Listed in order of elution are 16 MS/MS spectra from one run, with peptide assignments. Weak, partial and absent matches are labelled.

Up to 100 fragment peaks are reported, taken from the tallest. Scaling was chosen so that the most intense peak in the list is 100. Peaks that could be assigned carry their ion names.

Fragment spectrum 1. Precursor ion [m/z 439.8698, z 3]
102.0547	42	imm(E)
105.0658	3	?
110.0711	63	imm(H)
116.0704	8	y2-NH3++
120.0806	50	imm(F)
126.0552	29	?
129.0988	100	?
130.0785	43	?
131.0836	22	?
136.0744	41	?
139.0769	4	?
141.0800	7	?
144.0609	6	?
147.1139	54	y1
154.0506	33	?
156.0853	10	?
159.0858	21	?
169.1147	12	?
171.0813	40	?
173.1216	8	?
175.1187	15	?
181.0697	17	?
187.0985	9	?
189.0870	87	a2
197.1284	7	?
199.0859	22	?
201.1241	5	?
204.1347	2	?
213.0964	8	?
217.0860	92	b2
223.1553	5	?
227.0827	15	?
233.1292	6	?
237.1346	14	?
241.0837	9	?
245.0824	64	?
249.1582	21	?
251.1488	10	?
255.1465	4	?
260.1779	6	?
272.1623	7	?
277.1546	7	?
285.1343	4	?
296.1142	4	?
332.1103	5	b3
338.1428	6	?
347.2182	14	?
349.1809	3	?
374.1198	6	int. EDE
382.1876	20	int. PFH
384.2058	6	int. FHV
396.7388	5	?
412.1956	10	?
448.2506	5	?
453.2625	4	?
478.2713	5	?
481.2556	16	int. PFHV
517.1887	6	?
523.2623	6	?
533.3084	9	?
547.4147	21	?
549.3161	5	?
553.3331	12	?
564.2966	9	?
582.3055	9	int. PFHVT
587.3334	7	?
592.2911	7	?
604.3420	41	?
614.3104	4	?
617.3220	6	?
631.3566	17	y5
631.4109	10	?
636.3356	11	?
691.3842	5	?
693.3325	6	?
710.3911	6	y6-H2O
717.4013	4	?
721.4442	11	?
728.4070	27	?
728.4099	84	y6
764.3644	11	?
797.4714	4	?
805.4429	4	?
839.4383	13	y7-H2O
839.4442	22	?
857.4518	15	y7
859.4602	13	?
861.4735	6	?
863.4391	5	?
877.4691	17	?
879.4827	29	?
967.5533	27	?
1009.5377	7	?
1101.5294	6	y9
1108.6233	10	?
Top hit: SEDEEPFHVTK (prob. 70%); none of these (prob. 30%)
Neutral mass: 1316.588 Da

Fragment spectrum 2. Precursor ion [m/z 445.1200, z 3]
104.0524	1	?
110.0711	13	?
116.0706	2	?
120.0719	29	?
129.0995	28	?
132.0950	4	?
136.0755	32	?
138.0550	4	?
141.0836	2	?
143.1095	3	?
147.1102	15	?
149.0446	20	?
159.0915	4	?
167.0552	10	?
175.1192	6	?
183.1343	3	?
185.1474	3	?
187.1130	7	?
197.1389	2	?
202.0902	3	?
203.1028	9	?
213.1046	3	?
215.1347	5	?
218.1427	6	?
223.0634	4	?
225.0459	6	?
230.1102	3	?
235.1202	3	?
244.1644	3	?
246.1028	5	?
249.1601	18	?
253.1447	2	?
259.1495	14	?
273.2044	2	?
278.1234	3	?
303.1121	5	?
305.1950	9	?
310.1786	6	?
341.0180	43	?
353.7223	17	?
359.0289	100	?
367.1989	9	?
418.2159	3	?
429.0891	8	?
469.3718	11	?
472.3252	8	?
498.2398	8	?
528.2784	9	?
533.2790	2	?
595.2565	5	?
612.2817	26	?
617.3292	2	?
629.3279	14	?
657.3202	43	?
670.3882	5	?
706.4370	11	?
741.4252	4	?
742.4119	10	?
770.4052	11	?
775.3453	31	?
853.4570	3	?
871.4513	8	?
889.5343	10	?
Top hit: not identified
Neutral mass: 1332.338 Da

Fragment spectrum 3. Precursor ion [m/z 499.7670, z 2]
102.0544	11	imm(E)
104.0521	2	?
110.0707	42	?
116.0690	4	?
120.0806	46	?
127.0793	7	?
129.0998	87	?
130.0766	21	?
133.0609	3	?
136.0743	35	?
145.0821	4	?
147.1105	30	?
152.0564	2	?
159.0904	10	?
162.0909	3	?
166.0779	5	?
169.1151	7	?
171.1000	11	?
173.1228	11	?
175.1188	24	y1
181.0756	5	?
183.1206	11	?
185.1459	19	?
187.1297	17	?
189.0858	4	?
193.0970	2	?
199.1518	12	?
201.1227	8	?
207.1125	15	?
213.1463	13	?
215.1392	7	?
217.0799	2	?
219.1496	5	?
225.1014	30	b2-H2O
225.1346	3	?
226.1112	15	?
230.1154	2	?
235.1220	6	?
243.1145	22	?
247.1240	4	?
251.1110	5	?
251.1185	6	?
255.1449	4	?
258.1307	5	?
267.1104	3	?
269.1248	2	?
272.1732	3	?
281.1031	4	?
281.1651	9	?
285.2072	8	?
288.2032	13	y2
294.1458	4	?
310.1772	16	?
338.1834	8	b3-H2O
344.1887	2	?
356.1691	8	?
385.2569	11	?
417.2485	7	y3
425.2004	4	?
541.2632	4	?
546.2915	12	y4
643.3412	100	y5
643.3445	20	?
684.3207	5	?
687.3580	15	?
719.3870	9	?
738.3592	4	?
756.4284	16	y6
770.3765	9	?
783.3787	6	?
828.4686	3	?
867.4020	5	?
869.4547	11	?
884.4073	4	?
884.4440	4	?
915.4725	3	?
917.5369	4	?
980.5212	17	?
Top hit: QNIPEELR (prob. 95%)
Molecular formula: C42H71N13O15 | Precursor mass error: +0.2 ppm | Neutral mass: 997.519 Da

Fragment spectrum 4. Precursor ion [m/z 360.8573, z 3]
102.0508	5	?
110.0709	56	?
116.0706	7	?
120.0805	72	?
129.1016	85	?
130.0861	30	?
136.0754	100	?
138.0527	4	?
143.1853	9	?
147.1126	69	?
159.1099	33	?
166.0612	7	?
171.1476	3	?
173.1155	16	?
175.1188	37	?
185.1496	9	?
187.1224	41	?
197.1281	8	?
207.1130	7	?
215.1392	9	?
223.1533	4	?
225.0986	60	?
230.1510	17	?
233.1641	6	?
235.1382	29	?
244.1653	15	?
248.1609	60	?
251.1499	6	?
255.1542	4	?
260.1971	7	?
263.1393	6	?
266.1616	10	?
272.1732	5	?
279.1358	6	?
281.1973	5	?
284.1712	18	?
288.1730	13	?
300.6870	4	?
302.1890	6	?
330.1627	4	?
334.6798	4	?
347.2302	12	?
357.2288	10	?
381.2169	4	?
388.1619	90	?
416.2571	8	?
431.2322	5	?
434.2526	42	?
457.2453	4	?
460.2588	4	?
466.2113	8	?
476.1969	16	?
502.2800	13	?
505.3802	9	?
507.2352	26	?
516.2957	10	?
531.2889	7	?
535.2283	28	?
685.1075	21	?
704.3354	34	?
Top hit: not identified
Neutral mass: 1079.550 Da

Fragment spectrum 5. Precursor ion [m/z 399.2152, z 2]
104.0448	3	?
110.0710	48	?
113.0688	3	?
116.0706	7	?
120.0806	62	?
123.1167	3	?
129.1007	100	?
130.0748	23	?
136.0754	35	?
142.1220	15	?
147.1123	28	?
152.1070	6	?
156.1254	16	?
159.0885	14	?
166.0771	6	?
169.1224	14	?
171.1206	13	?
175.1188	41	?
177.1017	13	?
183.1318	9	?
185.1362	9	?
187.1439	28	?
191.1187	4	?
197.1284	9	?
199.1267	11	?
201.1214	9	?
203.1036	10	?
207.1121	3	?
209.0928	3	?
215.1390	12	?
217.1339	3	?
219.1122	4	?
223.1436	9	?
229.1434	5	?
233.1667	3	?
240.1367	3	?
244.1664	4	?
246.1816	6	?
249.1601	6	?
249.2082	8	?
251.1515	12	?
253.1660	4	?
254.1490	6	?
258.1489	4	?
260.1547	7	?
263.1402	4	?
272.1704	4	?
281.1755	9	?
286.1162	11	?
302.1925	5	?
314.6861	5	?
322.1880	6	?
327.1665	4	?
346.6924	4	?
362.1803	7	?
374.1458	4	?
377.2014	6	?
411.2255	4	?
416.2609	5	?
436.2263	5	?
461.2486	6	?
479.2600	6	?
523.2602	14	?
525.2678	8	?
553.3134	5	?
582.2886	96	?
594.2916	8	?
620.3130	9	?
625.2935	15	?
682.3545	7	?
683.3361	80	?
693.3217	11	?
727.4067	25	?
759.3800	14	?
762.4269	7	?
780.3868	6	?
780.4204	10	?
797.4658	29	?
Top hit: no reliable match
Neutral mass: 796.416 Da

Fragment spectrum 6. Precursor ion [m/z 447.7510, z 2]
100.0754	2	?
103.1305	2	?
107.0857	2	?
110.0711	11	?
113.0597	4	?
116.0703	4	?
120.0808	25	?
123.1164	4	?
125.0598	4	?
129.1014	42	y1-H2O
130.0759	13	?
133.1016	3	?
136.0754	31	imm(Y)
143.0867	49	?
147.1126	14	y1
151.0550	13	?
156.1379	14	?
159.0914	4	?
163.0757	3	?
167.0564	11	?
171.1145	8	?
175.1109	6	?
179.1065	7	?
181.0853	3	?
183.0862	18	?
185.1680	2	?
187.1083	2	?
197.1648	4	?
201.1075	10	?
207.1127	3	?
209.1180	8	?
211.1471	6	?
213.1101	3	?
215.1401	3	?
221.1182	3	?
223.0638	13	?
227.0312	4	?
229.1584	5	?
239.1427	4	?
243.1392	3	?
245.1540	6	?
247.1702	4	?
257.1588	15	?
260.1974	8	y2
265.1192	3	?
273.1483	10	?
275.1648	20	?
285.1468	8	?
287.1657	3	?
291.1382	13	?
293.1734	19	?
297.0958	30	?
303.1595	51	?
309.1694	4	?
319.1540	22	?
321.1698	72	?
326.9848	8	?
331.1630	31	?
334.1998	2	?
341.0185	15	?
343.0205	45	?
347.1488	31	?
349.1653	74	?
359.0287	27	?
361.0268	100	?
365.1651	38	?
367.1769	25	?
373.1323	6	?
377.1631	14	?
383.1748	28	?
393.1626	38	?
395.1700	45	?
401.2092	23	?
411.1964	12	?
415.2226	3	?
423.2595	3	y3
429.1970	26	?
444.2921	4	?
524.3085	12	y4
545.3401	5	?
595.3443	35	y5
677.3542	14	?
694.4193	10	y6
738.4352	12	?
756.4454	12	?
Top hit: [+42.0106]-SAVATYLK (prob. 85%); none of these (prob. 15%)
Molecular formula: C41H67N9O13 | Precursor mass error: +1.8 ppm | Neutral mass: 893.487 Da

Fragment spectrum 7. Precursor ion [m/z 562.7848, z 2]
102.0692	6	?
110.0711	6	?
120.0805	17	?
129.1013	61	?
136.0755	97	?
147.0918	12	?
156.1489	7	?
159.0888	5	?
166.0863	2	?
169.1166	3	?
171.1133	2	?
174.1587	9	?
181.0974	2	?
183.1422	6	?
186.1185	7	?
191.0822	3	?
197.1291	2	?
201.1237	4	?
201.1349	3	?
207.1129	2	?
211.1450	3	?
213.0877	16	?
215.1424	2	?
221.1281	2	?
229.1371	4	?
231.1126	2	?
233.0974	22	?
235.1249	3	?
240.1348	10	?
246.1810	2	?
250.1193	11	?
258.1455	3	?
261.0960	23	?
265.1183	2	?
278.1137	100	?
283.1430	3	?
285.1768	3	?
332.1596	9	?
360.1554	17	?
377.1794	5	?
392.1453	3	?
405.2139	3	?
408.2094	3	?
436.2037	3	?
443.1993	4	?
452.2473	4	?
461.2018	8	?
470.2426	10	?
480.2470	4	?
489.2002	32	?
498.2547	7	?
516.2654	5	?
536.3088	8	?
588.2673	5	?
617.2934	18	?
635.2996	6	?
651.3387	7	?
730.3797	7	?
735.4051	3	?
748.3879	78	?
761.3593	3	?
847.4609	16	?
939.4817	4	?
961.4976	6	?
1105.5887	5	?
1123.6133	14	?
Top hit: no confident match
Neutral mass: 1123.555 Da

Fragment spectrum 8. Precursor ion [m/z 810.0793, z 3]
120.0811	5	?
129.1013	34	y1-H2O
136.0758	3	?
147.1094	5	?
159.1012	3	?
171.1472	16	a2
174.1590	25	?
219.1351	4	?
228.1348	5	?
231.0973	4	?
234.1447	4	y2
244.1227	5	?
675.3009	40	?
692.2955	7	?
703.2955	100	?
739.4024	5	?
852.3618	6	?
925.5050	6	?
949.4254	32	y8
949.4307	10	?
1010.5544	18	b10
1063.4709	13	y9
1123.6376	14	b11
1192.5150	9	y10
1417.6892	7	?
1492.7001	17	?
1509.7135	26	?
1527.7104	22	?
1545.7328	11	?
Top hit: VVSVGKPVDEILENPSSEEWSK (prob. 90%)
Molecular formula: C107H170N26O38 | Precursor mass error: -0.4 ppm | Neutral mass: 2427.216 Da

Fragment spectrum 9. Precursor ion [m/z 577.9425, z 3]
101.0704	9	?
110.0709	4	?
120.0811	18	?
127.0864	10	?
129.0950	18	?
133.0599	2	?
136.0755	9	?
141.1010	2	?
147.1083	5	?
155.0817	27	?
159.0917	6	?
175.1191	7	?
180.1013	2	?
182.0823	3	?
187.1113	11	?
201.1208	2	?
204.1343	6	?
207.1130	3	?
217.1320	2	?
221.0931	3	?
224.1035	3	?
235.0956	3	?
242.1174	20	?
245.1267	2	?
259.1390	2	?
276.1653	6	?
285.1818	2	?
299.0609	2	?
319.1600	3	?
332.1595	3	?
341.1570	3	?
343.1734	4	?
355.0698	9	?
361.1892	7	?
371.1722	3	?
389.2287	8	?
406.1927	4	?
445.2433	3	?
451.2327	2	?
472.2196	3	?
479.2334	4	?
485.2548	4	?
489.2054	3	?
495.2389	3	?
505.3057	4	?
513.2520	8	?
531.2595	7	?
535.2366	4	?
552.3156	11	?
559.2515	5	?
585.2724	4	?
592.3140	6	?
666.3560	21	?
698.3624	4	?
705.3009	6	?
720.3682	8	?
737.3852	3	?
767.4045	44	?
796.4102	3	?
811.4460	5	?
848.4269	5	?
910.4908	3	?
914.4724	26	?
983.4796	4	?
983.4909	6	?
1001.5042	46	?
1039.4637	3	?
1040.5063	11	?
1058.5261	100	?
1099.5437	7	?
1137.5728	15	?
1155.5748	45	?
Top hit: no reliable match
Neutral mass: 1730.806 Da

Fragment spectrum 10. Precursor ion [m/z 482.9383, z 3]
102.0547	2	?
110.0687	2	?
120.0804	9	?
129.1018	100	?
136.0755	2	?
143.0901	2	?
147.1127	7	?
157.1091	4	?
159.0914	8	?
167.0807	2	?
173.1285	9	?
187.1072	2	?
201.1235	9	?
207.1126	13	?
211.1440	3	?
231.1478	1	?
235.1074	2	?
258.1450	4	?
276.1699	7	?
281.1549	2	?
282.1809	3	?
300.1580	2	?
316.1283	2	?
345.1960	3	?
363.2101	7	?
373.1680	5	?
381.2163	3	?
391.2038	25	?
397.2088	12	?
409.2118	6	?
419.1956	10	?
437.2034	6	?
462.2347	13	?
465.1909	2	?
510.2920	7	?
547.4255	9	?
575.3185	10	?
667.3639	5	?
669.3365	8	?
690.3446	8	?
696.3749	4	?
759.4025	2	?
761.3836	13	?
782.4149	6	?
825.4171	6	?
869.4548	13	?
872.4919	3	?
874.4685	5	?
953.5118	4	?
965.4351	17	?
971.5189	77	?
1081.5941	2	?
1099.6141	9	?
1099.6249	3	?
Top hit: no peptide assigned
Neutral mass: 1445.793 Da

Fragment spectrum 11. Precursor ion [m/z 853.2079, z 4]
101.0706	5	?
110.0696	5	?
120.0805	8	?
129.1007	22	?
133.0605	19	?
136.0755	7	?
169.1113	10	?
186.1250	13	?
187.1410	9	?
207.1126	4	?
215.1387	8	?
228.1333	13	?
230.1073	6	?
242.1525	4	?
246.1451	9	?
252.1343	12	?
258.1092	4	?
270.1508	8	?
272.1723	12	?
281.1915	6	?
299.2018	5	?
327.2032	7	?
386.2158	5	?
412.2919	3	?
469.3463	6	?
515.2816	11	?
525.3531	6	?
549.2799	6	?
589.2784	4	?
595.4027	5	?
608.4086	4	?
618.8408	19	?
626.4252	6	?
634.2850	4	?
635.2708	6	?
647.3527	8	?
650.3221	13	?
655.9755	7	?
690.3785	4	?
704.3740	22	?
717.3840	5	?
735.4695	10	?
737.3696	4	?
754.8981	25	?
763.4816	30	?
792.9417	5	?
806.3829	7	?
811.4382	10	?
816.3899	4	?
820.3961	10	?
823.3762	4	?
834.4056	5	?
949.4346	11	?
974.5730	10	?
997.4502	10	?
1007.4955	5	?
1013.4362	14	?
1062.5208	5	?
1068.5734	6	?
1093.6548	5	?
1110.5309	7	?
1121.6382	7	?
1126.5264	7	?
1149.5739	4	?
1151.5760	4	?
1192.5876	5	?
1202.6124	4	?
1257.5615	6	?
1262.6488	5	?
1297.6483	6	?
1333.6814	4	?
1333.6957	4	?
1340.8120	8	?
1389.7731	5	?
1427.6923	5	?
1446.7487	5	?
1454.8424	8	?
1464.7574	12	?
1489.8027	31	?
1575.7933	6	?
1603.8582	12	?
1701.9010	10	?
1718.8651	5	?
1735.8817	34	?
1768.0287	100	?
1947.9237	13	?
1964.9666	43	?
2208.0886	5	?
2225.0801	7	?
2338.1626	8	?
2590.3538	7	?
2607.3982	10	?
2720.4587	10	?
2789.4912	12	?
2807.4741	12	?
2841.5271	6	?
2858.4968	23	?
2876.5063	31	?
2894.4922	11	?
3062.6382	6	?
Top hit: none found
Neutral mass: 3408.802 Da

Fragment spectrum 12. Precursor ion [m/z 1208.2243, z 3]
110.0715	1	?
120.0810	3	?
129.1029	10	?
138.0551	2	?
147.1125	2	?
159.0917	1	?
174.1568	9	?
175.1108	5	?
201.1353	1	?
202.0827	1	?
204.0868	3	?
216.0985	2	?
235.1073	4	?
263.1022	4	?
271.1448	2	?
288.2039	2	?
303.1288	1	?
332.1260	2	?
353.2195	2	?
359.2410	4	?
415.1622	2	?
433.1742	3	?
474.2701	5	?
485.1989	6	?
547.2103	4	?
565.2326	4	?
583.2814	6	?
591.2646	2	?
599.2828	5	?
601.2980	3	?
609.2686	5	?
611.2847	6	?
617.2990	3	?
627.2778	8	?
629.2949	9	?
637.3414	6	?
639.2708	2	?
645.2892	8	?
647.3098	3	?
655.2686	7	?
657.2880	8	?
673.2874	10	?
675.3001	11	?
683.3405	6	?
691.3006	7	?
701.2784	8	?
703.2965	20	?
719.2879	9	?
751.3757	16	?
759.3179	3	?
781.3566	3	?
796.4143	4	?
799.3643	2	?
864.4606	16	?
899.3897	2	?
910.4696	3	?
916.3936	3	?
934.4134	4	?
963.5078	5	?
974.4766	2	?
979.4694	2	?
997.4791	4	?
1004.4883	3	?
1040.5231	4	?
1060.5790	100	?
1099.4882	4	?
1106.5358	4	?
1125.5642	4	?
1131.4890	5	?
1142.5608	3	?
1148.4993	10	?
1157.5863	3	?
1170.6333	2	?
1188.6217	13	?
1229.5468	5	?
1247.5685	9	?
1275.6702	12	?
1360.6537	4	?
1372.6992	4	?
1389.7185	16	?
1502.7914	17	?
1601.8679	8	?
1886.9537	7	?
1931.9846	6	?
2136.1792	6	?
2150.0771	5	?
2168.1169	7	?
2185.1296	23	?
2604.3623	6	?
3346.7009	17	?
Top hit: none found
Neutral mass: 3621.651 Da

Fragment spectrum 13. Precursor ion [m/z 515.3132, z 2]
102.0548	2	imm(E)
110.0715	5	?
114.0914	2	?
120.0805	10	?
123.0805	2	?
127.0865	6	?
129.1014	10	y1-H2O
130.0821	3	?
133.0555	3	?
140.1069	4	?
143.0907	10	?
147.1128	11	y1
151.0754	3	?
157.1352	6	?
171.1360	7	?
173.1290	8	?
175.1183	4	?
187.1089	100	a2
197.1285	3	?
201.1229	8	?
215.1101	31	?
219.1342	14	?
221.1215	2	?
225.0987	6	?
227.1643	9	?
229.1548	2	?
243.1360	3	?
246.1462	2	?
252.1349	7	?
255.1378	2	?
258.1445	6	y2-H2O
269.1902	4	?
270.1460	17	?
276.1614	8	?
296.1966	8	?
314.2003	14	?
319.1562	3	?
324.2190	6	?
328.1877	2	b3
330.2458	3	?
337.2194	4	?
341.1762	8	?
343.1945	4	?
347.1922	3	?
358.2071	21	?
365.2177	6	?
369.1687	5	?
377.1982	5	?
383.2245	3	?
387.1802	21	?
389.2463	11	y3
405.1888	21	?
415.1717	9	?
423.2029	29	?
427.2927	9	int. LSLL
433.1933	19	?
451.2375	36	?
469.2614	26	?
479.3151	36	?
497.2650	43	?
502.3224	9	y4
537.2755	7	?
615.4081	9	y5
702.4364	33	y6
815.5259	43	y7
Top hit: DVLSLLLEK (prob. 90%)
Molecular formula: C47H84N10O15 | Precursor mass error: +0.1 ppm | Neutral mass: 1028.612 Da

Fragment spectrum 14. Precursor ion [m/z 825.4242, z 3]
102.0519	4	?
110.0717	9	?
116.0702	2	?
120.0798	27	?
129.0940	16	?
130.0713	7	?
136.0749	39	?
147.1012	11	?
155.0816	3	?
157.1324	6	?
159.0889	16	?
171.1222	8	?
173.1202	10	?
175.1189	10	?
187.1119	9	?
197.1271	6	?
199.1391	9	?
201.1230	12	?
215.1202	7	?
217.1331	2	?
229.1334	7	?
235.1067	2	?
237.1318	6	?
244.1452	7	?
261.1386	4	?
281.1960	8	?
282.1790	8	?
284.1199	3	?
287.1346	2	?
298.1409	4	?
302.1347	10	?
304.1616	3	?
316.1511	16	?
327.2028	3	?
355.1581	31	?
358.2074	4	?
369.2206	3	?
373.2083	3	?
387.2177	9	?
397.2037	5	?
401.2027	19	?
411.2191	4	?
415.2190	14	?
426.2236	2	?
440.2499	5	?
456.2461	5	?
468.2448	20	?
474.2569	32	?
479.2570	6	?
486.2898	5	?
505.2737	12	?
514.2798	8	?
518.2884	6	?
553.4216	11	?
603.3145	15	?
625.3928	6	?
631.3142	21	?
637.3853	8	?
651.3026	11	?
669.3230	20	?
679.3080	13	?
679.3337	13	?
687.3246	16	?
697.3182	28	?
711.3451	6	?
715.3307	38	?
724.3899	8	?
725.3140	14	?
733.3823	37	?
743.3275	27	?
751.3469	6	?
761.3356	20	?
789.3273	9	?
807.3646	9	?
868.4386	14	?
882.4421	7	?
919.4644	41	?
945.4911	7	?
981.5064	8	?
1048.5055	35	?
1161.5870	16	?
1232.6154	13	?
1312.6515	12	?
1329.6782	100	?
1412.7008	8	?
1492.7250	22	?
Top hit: not identified
Neutral mass: 2473.251 Da

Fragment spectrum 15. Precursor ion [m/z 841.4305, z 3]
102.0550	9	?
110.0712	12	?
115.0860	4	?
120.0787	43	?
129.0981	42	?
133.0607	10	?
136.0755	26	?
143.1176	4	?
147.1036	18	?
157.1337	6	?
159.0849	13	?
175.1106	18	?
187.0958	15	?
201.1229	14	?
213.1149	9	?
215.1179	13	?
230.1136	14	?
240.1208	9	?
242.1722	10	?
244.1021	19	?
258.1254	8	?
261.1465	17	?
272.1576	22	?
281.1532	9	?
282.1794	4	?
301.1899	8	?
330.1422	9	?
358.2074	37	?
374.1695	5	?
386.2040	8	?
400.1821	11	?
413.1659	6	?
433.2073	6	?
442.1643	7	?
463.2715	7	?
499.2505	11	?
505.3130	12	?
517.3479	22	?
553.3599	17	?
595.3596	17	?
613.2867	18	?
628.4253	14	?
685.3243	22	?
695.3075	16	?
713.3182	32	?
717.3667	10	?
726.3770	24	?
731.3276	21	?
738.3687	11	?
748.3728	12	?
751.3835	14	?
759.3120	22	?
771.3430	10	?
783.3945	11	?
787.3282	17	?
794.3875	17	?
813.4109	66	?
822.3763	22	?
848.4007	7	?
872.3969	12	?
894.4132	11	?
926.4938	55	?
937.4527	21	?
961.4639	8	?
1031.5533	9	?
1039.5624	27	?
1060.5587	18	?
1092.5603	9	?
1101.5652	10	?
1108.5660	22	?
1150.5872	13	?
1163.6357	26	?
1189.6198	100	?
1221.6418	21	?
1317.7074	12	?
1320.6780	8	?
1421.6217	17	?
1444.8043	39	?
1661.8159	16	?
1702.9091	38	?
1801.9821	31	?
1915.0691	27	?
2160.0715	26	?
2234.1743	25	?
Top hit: no confident match
Neutral mass: 2521.270 Da

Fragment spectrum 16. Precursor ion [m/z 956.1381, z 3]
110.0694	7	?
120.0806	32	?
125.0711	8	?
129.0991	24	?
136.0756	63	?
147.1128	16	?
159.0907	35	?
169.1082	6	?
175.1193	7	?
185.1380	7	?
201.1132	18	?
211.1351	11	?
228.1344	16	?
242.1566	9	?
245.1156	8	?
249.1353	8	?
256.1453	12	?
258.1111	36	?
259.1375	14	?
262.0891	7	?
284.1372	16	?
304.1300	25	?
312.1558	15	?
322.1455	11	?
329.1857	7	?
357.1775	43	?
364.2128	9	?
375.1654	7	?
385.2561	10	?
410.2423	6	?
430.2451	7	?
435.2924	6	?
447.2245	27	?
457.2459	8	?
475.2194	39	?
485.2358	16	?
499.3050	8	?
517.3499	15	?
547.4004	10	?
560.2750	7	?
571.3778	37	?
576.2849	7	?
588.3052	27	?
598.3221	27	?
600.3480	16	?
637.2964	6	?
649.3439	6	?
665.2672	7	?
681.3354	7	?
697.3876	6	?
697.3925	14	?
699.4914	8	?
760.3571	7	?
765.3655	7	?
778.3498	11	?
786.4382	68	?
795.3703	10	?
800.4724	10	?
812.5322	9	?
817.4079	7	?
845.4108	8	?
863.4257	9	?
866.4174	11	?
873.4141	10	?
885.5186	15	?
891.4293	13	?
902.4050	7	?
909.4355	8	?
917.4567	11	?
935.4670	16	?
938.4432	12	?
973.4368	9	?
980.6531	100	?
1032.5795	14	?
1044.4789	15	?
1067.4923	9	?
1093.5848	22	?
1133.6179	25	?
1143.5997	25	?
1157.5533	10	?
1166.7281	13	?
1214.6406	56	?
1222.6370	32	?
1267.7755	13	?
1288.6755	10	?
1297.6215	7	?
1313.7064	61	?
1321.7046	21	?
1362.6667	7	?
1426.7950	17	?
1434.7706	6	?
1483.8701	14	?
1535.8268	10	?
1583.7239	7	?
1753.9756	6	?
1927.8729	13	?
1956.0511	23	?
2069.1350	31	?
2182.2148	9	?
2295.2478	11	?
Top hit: unknown
Neutral mass: 2865.392 Da

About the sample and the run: The protease here was trypsin.